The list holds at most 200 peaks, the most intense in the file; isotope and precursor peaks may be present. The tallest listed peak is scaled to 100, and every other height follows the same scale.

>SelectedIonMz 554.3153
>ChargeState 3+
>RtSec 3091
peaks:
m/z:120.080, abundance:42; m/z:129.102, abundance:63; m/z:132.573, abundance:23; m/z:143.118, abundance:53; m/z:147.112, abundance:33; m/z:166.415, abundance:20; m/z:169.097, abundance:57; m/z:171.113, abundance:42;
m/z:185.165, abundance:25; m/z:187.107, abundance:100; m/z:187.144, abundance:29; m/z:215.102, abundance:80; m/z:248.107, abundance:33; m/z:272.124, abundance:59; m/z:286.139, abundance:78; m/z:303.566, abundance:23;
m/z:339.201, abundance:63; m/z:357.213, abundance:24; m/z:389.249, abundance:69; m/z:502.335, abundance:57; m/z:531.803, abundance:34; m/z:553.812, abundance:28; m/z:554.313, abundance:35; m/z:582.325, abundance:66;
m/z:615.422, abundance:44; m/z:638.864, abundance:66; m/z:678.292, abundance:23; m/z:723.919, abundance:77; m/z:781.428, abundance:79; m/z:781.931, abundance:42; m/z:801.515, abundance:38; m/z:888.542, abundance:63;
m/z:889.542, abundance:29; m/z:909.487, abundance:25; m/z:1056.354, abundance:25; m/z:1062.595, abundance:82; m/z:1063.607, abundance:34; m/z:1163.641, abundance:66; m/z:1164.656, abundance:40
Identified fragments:
y1 +K	147.112
y3 +NK	389.249
y4 +I	502.335
y5 +L	615.422
y7 +SV	801.515
y8 +S	888.542
y9 +C(+71.04)	1062.595
y9++	531.803
y10 +T	1163.641
y10++	582.325
y11++ +L	638.864
y13++ +GL	723.919
y14++ +D	781.428
b2 +VD	215.102
b3 +G	272.124
y1-H2O	129.102
a2	187.107
precursor+++	554.313
GL-CO internal	143.118
GL internal	171.113
DGL internal	286.139
y14++ isotope	781.931
y8 isotope	889.542
y9 isotope	1063.607
Peptide: VDGLLTC(+71.04)SSVLINKK
Estimated probability: 99%
Other contenders: none in contention
Theoretical neutral mass: 1659.9229 Da; Explained intensity: 74%; Bonds covered: 12 of 14; Protein's organism: Bos taurus; Order taken from the database: S9-V10, N13-K14

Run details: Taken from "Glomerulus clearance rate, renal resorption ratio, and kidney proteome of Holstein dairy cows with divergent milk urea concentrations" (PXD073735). Species: Bos taurus. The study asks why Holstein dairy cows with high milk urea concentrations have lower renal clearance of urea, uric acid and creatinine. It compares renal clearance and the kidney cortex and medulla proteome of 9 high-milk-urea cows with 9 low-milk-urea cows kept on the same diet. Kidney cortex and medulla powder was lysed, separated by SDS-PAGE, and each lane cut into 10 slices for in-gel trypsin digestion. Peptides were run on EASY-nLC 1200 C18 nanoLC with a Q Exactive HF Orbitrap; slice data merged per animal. Peptides were generated by digestion with trypsin. Instrument used: Q Exactive HF.